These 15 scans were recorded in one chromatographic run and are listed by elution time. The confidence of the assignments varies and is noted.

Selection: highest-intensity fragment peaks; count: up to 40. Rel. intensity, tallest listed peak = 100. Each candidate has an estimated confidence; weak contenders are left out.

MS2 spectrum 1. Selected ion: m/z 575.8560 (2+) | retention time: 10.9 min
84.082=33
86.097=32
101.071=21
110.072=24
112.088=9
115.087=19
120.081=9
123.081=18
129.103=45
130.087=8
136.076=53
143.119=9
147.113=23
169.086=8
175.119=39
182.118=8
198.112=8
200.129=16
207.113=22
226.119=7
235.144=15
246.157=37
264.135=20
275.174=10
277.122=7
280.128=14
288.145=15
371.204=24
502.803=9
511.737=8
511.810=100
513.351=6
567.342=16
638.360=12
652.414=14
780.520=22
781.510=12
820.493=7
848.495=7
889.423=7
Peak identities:
147.113: y1
513.351: y4
780.520: y7
371.204: b3
638.360: b6
848.495: b8
502.803: b9++
129.103: y1-H2O
130.087: y1-NH3
567.342: precursor-NH3++
84.082: immonium K-NH3
86.097: immonium L/I
112.088: immonium R-NH3
Best candidate: (fo)-VSRPVAPIRK
Conf.: 0.25
Competing matches: VS(fo)RPVAPIRK (confidence 0.05); another sequence or form (confidence 0.70)
The fragments leave the site open.

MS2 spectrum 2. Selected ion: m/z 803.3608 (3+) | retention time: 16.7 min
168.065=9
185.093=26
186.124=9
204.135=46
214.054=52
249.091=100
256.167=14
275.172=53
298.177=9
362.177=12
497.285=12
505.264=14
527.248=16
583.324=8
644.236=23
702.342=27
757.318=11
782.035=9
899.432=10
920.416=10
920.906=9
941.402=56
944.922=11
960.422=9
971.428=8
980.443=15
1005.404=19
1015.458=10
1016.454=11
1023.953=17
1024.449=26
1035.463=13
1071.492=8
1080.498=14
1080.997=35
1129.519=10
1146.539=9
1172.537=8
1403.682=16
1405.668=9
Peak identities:
204.135: y2
275.172: y3
505.264: y5
1146.539: y11
1403.682: y13
702.342: y13++
944.922: y18++
980.443: y19++
1023.953: y20++
1080.498: y21++
249.091: b2
362.177: b3
1005.404: b10
186.124: y2-H2O
1129.519: y11-NH3
971.428: y19-H2O++
1015.458: y20-NH3++
1071.492: y21-H2O++
185.093: b2-CH4SO
298.177: b3-CH4SO
941.402: b10-CH4SO
782.035: precursor-CH4SO+++
527.248: internal-PVESN
1024.449: y20++ isotope
1080.997: y21++ isotope
Best candidate: TM(ox)ISAGGYADTRPVESNDTEAGK with a sodium ion in place of a proton (+21.982 Da); the site is not settled
Conf.: 0.40
Competing matches: another sequence or form (confidence 0.60)

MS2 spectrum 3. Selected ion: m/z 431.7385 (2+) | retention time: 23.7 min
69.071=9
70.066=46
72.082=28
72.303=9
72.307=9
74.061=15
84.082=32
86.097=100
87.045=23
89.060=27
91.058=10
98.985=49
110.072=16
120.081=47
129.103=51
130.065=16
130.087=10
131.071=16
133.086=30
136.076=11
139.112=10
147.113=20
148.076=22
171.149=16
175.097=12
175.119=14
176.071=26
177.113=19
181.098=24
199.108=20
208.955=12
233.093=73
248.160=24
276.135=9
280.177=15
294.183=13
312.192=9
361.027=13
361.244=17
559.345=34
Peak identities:
147.113: y1
248.160: y2
361.244: y3
559.345: y5
280.177: y5++
176.071: b1
233.093: b2
129.103: y1-H2O
130.087: y1-NH3
148.076: a1
276.135: a3
181.098: internal-PT-H2O
199.108: internal-PT
294.183: internal-PTI-H2O
312.192: internal-PTI
70.066: immonium P
74.061: immonium T
84.082: immonium K-NH3
86.097: immonium L/I
120.081: immonium F
Best candidate: (fo)-FGAPTITK
Conf.: 0.85
Competing matches: another sequence or form (confidence 0.15)
Molecular formula: C40H63N9O12 | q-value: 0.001 | Protein match: Chaperonin GroEL (groEL, A0A0K2G9S5)

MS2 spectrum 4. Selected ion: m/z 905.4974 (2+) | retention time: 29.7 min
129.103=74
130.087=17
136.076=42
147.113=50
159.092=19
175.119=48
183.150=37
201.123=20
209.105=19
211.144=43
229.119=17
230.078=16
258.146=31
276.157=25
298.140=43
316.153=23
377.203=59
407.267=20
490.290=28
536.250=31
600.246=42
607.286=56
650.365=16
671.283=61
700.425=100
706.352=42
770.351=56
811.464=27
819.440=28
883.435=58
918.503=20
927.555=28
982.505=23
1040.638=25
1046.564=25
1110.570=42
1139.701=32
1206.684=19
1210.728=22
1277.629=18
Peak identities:
147.113: y1
276.157: y2
377.203: y3
490.290: y4
700.425: y6
927.555: y8
1040.638: y9
1139.701: y10
229.119: b2
316.153: b3
600.246: b5
671.283: b6
770.351: b7
883.435: b8
982.505: b9
1110.570: b10
129.103: y1-H2O
130.087: y1-NH3
258.146: y2-H2O
811.464: y7-NH3
298.140: b3-H2O
536.250: b5-CH4SO
607.286: b6-CH4SO
706.352: b7-CH4SO
819.440: b8-CH4SO
918.503: b9-CH4SO
1046.564: b10-CH4SO
201.123: a2
183.150: internal-PL-CO
209.105: internal-HA
211.144: internal-PL
Best candidate: (fo)-SLSM(ox)HAVLVQPLLTEK
Conf.: 0.85
Competing matches: another sequence or form (confidence 0.15)
Molecular formula: C80H136N20O25S | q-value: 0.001 | Protein match: Large ribosomal subunit protein uL23 (rplW, A0A0K2G9I7)

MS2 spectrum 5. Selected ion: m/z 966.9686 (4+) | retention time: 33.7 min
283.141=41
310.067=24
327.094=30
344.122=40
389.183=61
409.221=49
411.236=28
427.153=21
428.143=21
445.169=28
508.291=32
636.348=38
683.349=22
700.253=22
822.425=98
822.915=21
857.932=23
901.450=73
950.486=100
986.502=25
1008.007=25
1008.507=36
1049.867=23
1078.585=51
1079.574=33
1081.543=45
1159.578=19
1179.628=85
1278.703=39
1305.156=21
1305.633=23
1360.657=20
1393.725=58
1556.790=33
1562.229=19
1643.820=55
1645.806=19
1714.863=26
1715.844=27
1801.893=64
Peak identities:
409.221: y3
508.291: y4
636.348: y5
822.425: y6
950.486: y7
1078.585: y8
1179.628: y9
1278.703: y10
1393.725: y11
1556.790: y12
1643.820: y13
1714.863: y14
857.932: y14++
1801.893: y15
901.450: y15++
1008.007: y17++
1081.543: y18++
1159.578: y20++
1305.156: y23++
1049.867: y28+++
344.122: b3
445.169: b4
1360.657: y24-NH3++
327.094: b3-NH3
427.153: b4-H2O
428.143: b4-NH3
700.253: b7-NH3
283.141: internal-PGQ
411.236: internal-PGQK
1008.507: y17++ isotope
Best candidate: NNDTANSPGQKQGSFGVFNVSASYDVTKQWQVYAR isolated at M+1
Conf.: 0.75
Competing matches: NNDTAN(deam)SPGQKQGSFGVFNVSASYDVTKQWQVYAR (confidence 0.10); another sequence or form (confidence 0.15)
Protein match: Putative Vitamin B12 transporter BtuB (NITMOv2_1830, A0A0K2GBC1)

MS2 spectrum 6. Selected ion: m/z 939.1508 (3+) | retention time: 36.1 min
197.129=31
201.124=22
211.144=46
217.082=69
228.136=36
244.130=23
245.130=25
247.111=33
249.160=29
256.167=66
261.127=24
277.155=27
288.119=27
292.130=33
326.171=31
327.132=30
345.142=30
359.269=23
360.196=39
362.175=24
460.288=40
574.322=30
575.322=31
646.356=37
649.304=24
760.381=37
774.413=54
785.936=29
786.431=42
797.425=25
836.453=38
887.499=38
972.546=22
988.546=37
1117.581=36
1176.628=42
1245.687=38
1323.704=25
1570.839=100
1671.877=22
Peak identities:
460.288: y4
575.322: y5
646.356: y6
774.413: y7
887.499: y8
988.546: y9
1117.581: y10
1245.687: y11
1570.839: y14
785.936: y14++
1671.877: y15
836.453: y15++
217.082: b2
288.119: b3
345.142: b4
327.132: b4-H2O
211.144: internal-PL
244.130: internal-DK
247.111: internal-VM(ox)
249.160: internal-YL-CO
261.127: internal-M(ox)I
277.155: internal-YL
292.130: internal-AGY
326.171: internal-PLD
360.196: internal-LVM(ox)
362.175: internal-M(ox)IT
786.431: y14++ isotope
Best candidate: TDAGYYLVM(ox)ITPLDKETIQADLATR isolated at M+1
Conf.: 0.99
Competing matches: none
Molecular formula: C124H200N30O42S | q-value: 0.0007 | Protein match: peptidylprolyl isomerase (NITMOv2_4628, A0A0K2GJH1)

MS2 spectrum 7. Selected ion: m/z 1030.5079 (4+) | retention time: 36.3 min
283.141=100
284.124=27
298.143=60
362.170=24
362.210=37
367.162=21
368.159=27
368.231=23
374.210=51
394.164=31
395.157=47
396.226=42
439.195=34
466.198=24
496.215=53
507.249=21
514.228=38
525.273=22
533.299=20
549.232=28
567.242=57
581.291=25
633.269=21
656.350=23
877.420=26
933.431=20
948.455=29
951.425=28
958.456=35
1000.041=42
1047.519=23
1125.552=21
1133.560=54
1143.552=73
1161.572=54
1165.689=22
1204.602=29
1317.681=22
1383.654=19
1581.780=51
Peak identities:
514.228: y4
951.425: y8
1161.572: y10
581.291: y10++
1383.654: y24++
284.124: b3
958.456: b9
496.215: y4-H2O
633.269: y5-H2O
933.431: y8-H2O
1143.552: y10-H2O
395.157: b4-H2O
466.198: b5-H2O
567.242: b6-H2O
283.141: internal-PNA
298.143: internal-PEA
362.170: internal-TPY
362.210: internal-IFT
374.210: internal-PYL
396.226: internal-LPNA
Best candidate: EGPEATPYLPNAIFTTNPFVRPD(-h2o)DYGIPITAQHHDDK
Conf.: 0.15
Competing matches: EGPEATPYLPNAIFTTNPFVRPDD(-h2o)YGIPITAQHHDDK (confidence 0.15); another sequence or form (confidence 0.70)
The fragments leave the site open.

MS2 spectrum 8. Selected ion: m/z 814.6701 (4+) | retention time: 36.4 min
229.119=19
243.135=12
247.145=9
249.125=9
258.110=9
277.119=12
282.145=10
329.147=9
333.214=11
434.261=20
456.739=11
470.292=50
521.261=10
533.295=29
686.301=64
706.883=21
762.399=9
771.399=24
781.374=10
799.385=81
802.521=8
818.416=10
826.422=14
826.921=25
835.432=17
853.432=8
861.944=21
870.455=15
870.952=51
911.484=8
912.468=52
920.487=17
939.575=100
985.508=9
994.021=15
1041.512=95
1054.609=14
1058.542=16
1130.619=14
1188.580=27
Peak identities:
333.214: y3
434.261: y4
802.521: y7
939.575: y8
470.292: y8++
1054.609: y9
706.883: y12++
771.399: y13++
835.432: y14++
870.952: y15++
920.487: y16++
994.021: y17++
1058.542: y18++
853.432: y22+++
229.119: b2
799.385: b8
762.399: y13-H2O++
826.422: y14-H2O++
826.921: y14-NH3++
861.944: y15-H2O++
911.484: y16-H2O++
985.508: y17-NH3++
781.374: b8-H2O
243.135: internal-IE
247.145: internal-FV
249.125: internal-EF-CO
258.110: internal-QE
277.119: internal-EF
282.145: internal-PPS
329.147: internal-AQE
Best candidate: EVPPSSTTDLIEFVAQETEQN(deam)HRVITSVK
Conf.: 0.98
Competing matches: none
Molecular formula: C141H227N37O51 | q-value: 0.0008 | Protein match: Uncharacterized protein (NITMOv2_4475, A0A0K2GIZ3)

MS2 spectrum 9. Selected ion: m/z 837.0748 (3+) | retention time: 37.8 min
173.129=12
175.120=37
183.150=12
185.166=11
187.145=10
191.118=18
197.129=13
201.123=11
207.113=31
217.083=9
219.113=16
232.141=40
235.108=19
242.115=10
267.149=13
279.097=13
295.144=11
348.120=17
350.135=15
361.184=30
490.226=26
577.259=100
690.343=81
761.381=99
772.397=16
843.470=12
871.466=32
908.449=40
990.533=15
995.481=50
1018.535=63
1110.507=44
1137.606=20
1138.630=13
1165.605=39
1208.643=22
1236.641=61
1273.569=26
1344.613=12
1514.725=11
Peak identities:
175.120: y1
232.141: y2
361.184: y3
490.226: y4
577.259: y5
690.343: y6
761.381: y7
908.449: y8
995.481: y9
1110.507: y10
1273.569: y11
1344.613: y12
772.397: b8
871.466: b9
1018.535: b10
1165.605: b11
1236.641: b12
1514.725: b14
242.115: b3-H2O
843.470: a9
990.533: a10
1137.606: a11
1208.643: a12
173.129: internal-IS-CO
191.118: internal-FA-CO
201.123: internal-IS
207.113: internal-AY-CO
217.083: internal-SE
219.113: internal-FA
235.108: internal-AY
267.149: internal-FF-CO
279.097: internal-YD
295.144: internal-FF
350.135: internal-AYD
Best candidate: SATAGLRDVFFAYDSFAISEEGR
Conf.: 0.99
Competing matches: none
Molecular formula: C112H165N29O37 | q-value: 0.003 | Protein match: Peptidoglycan-associated protein (pal, A0A0K2GHI3)

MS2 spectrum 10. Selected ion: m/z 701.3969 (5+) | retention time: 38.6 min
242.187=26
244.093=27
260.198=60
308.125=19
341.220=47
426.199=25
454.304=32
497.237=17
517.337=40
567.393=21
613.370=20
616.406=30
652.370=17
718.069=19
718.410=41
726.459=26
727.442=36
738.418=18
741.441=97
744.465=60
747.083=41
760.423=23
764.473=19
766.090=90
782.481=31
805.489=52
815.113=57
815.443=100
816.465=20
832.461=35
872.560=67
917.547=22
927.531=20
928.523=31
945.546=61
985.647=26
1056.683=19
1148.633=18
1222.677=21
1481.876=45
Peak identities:
260.198: y2
517.337: y5
616.406: y6
744.465: y7
872.560: y8
985.647: y9
1056.683: y10
1481.876: y15
741.441: y15++
805.489: y16++
718.069: y21+++
747.083: y22+++
1148.633: y23++
766.090: y23+++
815.113: y24+++
454.304: b4
567.393: b5
782.481: b8
945.546: b9
242.187: y2-H2O
726.459: y7-H2O
727.442: y7-NH3
917.547: y18-NH3++
764.473: b8-H2O
927.531: b9-H2O
928.523: b9-NH3
244.093: internal-DQ
308.125: internal-SGY
341.220: internal-LIN
426.199: internal-PAGAE
497.237: internal-PAGAEA
718.410: y21+++ isotope
815.443: y24+++ isotope
Best candidate: LLINLASGYLFGSGEDQLKPAGAEALKQVGSILK isolated at M+2
Conf.: 0.98
Competing matches: none
Molecular formula: C159H262N40O48 | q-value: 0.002 | Protein match: Putative Outer membrane protein, OmpA/MotB family (NITMOv2_0198, A0A0K2G6R5)

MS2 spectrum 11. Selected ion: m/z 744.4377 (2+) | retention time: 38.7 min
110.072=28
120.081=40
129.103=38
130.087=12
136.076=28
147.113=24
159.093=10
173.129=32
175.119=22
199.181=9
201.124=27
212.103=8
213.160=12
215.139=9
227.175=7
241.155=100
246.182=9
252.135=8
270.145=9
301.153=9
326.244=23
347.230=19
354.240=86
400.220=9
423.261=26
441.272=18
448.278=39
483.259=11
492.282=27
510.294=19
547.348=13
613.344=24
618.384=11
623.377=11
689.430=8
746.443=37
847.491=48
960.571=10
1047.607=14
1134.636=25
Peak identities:
147.113: y1
246.182: y2
347.230: y3
448.278: y4
547.348: y5
618.384: y6
746.443: y8
847.491: y9
960.571: y10
1047.607: y11
1134.636: y12
241.155: b2
354.240: b3
441.272: b4
129.103: y1-H2O
130.087: y1-NH3
423.261: b4-H2O
510.294: b5-H2O
623.377: b6-H2O
213.160: a2
326.244: a3
173.129: internal-LS-CO
199.181: internal-LL-CO
201.124: internal-LS
215.139: internal-LT
227.175: internal-LL
301.153: internal-TGAA
Best candidate: (fo)-VLLSSLTGAAVTTVK
Conf.: 0.90
Competing matches: none
Molecular formula: C66H118N16O22 | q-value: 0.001 | Protein match: DNA-directed RNA polymerase subunit alpha (rpoA, A0A0K2G9L2)

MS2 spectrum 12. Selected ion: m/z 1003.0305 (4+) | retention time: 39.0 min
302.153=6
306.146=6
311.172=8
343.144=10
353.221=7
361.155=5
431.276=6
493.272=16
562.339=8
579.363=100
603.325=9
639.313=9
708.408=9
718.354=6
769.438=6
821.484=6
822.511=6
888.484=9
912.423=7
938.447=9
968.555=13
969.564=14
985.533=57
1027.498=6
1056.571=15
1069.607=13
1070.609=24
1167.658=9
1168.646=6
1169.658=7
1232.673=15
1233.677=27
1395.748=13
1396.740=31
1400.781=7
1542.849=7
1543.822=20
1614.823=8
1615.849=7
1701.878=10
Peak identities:
888.484: y9
985.533: y10
493.272: y10++
1056.571: y11
1169.658: y12
1400.781: y26++
1615.849: b30-NH3++
311.172: internal-PNV
Best candidate: VELGAQSYVMEGRWN(deam)GKPNVFLITFLAPGANALDTVK isolated at M+2
Conf.: 0.40
Competing matches: VELGAQSYVMEGRWNGKPNVFLITFLAPGANALDTVK isolated at M+3 (confidence 0.10); VELGAQSYVMEGRWNGKPN(deam)VFLITFLAPGANALDTVK isolated at M+2 (confidence 0.10); another sequence or form (confidence 0.40)
The 1 Da shift has two readings: isotope or deamidation.

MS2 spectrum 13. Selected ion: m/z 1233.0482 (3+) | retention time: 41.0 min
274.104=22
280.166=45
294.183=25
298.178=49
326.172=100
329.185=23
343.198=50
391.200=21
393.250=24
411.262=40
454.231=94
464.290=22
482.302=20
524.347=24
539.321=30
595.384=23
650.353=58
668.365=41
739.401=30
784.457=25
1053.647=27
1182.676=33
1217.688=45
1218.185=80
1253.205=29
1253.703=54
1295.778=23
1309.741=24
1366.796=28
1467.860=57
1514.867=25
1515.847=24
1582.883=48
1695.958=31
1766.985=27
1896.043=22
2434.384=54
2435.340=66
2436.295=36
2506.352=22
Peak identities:
784.457: y7
1053.647: y9
1182.676: y10
1295.778: y11
1366.796: y12
1467.860: y13
1582.883: y14
1695.958: y15
1766.985: y16
1896.043: y17
2434.384: y22
1217.688: y22++
1253.205: y23++
1309.741: y24++
1514.867: y28++
668.365: b6
329.185: y3-NH3
294.183: b3-H2O
650.353: b6-H2O
280.166: internal-PVT-H2O
298.178: internal-PVT
326.172: internal-PID
411.262: internal-PVTL
454.231: internal-PIDQ
524.347: internal-PVTLL
539.321: internal-PISLQ
595.384: internal-PVTLLA
1218.185: y22++ isotope
1253.703: y23++ isotope
Best candidate: LTPIDQPVTLLAPISLQEAIDTAIELRPEIVQAK isolated at M+1
Conf.: 0.90
Competing matches: none
Molecular formula: C167H283N41O52 | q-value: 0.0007 | Protein match: Putative Outer membrane efflux protein (NITMOv2_3577, A0A0K2GGL0)

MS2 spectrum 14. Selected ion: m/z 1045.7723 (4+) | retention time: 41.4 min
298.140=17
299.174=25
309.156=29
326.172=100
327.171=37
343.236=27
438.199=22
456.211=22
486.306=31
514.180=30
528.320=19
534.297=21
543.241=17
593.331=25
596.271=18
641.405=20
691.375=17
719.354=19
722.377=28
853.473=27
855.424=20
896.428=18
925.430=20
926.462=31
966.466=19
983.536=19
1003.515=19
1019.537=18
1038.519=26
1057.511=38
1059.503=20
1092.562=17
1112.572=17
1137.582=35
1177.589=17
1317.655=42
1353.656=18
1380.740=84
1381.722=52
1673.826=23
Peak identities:
343.236: y3
641.405: y6
1380.740: y13
853.473: b8
1317.655: b12
1038.519: y19-NH3++
299.174: internal-LNA
326.172: internal-PID
456.211: internal-PQTE
514.180: internal-PDEGD
543.241: internal-PQTES
593.331: internal-PIDPAV
Best candidate: LFPIDPAVEFGMPQTESAVGGSYLYEPDEGDLLNALVPK isolated at M+1
Conf.: 0.50
Competing matches: LFPIDPAVEFGMPQTESAVGGSYLYEPDEGDLLN(deam)ALVPK (confidence 0.05); another sequence or form (confidence 0.45)
The 1 Da shift has two readings: isotope or deamidation.

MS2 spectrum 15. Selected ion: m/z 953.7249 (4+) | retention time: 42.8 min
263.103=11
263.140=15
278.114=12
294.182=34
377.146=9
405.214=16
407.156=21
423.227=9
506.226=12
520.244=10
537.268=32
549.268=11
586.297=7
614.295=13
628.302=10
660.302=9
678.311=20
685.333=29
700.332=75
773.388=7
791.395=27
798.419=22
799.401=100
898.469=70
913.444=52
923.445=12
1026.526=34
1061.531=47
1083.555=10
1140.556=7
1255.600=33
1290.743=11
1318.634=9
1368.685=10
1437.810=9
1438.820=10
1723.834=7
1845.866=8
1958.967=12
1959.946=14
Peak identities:
294.182: y2
423.227: y3
537.268: y4
700.332: y5
799.401: y6
898.469: y7
1061.531: y8
1723.834: y14
614.295: b5
685.333: b6
798.419: b7
913.444: b8
1026.526: b9
1083.555: b10
1255.600: b12
628.302: b12++
1368.685: b13
1845.866: b17
923.445: b17++
1958.967: b18
1318.634: b24++
405.214: y3-H2O
520.244: y4-NH3
586.297: a5
263.103: internal-FD
263.140: internal-YV
278.114: internal-YN
377.146: internal-DNF
407.156: internal-YNE
506.226: internal-VYNE
Best candidate: LSFEHALDIGGDLTDNFIKGTFDELYVVYNEFK isolated at M+2
Conf.: 0.99
Competing matches: none
Molecular formula: C177H257N39O55 | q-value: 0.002 | Protein match: ATP synthase gamma chain (atpG, A0A0K2G6Y5)

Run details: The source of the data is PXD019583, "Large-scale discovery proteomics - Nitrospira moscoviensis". Biological source: Nitrospira moscoviensis. Recorded for this sample: strain: M-1; genome: NZ_CP011801.1; material: cells; medium: NOB mineral salts medium with nitrite; setting: membrane bioreactor, steady state; extract: membrane protein fraction (DDM solubilised). For digestion, trypsin was used. Analysis was carried out on Q Exactive.